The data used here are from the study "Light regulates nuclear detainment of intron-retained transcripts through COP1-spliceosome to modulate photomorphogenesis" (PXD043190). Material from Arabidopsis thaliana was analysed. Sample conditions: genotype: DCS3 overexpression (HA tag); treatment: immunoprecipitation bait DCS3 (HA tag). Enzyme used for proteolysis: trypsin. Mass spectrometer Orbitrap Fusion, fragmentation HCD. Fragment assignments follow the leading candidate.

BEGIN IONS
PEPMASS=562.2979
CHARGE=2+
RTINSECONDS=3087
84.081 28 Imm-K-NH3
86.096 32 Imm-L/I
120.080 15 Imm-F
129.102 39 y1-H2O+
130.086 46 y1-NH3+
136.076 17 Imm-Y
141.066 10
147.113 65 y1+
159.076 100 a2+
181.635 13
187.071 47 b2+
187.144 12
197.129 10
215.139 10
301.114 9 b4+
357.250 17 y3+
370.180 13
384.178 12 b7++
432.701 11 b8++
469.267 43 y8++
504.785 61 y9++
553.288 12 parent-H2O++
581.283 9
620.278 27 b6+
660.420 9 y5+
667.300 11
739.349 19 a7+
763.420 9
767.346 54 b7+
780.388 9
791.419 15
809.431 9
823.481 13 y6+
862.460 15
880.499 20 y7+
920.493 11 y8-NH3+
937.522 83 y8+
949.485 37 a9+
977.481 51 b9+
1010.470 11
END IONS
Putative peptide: DAGGYRFPLK
Match probability: 99%
Close rivals: n/a
Precursor mass error: -0.8 ppm | Bonds covered: 9 of 9 | Precursor neutral mass: 1122.581 Da | Order taken from the database: none